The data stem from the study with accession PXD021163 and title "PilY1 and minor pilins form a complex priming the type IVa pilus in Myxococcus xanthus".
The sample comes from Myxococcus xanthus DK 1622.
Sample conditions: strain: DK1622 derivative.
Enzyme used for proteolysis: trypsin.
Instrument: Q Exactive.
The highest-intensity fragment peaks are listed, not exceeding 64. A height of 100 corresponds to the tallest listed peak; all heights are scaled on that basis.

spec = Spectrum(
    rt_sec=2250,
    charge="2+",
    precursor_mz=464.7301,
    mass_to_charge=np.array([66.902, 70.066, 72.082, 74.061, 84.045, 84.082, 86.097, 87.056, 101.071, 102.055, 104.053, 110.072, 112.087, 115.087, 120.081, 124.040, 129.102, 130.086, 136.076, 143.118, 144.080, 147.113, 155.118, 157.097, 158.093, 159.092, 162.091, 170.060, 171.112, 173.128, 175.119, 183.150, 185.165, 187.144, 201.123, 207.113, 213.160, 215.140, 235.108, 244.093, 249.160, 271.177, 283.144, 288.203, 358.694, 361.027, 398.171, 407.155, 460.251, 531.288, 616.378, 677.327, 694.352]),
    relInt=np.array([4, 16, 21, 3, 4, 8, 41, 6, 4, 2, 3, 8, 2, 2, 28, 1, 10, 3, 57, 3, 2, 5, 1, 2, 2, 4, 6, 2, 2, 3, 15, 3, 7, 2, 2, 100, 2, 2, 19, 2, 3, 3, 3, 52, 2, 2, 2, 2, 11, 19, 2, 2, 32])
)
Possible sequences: {"SFYAGDLR": 0.99}
Formula: C42H61N11O13 | Calculated monoisotopic mass: 927.4450 Da | Precursor error: +0.7 ppm | Share of listed intensity explained: 71% | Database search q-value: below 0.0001 | Taxon: Myxococcus xanthus
Fragment ions: y1 +R 175.119; y2 +L 288.203; y4 +GD 460.251; y5 +A 531.288; y6 +Y 694.352; b2 +SF 235.108; b3 +Y 398.171; y1-NH3 158.093; y2-NH3 271.177; y6-NH3 677.327; a2 207.113; int. AGD 244.093; int. YAGD 407.155; imm L/I 86.097; imm R-NH3 112.087; imm F 120.081; imm Y 136.076